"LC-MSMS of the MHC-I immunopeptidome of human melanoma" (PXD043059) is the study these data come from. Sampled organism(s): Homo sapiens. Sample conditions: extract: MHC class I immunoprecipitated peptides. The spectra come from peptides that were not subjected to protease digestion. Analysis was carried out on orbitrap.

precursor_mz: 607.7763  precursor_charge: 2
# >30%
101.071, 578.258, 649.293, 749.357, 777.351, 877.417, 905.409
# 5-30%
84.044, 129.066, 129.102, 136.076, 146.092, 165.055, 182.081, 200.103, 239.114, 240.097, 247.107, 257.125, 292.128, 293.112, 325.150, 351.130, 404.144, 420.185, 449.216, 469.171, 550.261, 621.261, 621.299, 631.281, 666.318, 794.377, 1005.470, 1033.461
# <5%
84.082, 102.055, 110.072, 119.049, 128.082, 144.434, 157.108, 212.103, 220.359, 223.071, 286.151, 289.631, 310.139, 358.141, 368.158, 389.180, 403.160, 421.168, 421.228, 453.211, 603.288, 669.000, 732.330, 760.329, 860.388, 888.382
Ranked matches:
1. REYEAQQQY (prob. 99%)
PTMs: none | Elemental formula: C52H75N15O19 | Calculated mass: 1213.5364 Da | Error: +1.4 ppm | Matched intensity: 79% | Bonds covered: 7 of 8 | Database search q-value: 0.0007 | Protein: ATP-binding cassette sub-family F member 3 (ABCF3, Q9NUQ8) | Organism: Homo sapiens | Order not fixed by the main ion series: R1-E2
Fragment assignments: imm(E-H2O) = 84.044, imm(Q) = 101.071, imm(E) = 102.055, imm(Y) = 136.076, y1 = 182.081, internal AQ = 200.103, internal QQ = 257.125, b2 = 286.151, b4^2 = 289.631, y2-H2O = 292.128, y2-NH3 = 293.112, y2 = 310.139, b5^2 = 325.150, b6^2 = 389.180, y3-H2O = 420.185, y3-NH3 = 421.168, b3 = 449.216, b7^2 = 453.211, a4 = 550.261, b4 = 578.258, a5 = 621.299, b5-H2O = 631.281, b5 = 649.293, a6 = 749.357, b6-NH3 = 760.329, b6 = 777.351, a7 = 877.417, b7-NH3 = 888.382, b7 = 905.409, a8 = 1005.470, b8 = 1033.461